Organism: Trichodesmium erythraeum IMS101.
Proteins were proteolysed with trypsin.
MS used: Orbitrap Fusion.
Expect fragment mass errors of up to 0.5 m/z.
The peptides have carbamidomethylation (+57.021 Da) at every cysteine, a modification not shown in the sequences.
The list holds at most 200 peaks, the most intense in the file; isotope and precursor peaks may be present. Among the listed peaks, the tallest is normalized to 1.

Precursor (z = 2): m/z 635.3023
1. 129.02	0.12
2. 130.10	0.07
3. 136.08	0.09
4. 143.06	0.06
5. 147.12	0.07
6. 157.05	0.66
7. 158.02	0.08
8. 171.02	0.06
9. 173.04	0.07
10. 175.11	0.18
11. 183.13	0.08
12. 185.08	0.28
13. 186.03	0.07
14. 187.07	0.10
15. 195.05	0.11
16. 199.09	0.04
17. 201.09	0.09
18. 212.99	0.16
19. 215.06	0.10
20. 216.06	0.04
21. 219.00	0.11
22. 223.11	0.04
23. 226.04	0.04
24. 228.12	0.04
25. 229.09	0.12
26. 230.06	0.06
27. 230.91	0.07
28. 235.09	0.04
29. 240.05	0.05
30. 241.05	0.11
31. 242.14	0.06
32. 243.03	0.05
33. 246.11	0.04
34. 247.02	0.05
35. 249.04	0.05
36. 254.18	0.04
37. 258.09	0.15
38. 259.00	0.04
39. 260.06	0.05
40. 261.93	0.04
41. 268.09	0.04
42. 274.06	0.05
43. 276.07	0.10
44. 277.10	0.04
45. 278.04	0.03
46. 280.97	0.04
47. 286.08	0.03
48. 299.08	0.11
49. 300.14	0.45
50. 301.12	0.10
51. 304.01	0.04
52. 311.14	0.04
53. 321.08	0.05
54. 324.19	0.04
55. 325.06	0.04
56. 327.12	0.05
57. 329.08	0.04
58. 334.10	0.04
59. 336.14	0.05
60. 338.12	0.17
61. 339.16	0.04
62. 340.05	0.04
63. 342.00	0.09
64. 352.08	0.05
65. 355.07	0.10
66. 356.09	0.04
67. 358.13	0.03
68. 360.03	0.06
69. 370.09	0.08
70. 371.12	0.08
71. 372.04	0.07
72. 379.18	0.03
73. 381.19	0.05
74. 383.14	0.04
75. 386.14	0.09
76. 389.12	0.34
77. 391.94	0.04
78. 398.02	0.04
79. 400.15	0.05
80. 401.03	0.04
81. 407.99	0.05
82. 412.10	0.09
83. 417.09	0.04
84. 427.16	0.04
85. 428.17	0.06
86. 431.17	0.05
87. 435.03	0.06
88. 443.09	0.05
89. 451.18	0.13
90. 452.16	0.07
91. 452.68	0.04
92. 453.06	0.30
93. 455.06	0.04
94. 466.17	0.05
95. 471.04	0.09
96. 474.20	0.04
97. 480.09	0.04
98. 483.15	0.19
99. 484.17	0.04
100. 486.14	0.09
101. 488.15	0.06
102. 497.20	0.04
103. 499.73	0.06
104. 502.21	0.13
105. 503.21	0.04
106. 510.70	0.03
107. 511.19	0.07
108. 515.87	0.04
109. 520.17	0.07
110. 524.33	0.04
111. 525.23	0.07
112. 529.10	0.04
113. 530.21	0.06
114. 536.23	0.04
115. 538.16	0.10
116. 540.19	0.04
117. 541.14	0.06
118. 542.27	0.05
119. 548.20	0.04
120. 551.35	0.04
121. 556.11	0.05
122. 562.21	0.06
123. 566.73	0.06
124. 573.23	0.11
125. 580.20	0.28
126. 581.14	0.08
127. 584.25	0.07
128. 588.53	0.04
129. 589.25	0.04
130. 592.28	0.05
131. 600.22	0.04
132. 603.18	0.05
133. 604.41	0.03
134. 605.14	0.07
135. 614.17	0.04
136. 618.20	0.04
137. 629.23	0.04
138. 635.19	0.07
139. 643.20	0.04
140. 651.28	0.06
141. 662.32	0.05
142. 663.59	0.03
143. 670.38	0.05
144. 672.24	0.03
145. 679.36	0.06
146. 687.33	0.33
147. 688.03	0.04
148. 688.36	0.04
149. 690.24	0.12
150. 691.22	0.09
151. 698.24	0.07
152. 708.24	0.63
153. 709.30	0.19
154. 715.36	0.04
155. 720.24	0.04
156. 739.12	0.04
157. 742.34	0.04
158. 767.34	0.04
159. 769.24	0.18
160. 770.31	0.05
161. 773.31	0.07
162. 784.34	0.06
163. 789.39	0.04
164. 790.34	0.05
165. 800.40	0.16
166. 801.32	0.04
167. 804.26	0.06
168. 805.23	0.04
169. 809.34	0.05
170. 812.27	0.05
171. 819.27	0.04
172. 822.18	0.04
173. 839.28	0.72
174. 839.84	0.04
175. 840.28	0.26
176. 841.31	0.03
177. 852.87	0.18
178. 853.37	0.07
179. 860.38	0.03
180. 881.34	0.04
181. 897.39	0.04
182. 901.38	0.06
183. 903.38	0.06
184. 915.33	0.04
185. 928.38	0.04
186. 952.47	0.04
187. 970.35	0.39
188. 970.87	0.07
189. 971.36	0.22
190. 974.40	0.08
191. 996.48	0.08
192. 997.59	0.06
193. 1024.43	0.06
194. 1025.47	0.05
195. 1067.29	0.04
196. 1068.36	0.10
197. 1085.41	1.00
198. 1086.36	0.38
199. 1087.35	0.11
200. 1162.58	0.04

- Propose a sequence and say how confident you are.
  1. ALDMMQELYR, probability 0.99

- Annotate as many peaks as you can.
  Y immonium: 136.08
a2 or y1-H2O: 157.05
y1: 175.11
b2: 185.08
b3: 300.14
y2: 338.12
b4: 431.17
y3: 451.18
y4: 580.20
y4 M+1: 581.14
b6-H2O: 672.24
b6: 690.24
y5: 708.24
y5 M+1: 709.30
b7: 819.27
y6: 839.28
b8-NH3: 915.33
y7: 970.35
y8-NH3: 1068.36
y8: 1085.41
y8 M+1: 1086.36